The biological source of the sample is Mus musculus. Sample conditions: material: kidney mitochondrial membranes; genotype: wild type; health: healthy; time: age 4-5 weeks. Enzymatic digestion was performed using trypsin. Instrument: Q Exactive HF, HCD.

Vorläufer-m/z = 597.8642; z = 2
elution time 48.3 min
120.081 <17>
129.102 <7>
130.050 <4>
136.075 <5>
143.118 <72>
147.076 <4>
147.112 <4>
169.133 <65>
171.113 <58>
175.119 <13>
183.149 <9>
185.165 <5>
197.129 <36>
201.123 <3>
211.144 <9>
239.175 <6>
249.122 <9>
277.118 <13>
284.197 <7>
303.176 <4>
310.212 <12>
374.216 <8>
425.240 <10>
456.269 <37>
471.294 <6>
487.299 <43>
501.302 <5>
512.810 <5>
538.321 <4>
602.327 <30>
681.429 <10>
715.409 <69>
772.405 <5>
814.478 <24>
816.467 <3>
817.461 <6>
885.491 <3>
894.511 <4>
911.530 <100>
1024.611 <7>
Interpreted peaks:
175.12  y1
303.18  y2
374.22  y3
487.30  y4
602.33  y5
715.41  y6
814.48  y7
911.53  y8
456.27  y8 2+
1024.61  y9
512.81  y9 2+
171.11  b2
284.20  b3
894.51  y8-NH3
143.12  a2
169.13  internal PV-CO
183.15  internal LP-CO
197.13  internal PV
211.14  internal LP
310.21  internal VLP
425.24  internal PVLD
538.32  internal PVLDL
ID: AVLPVLDLAQR
How sure: 0.99
PTMs: none
Chemical formula: C54H95N15O15
Precursor error: +0.5 ppm
Bond coverage: 9 of 10
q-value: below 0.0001
Protein: NADH dehydrogenase [ubiquinone] flavoprotein 2, mitochondrial (Ndufv2, Q9D6J6)
Position in protein: 77-87
Measured neutral mass: 1193.714 Da
Cleavage: one end was not made by the enzyme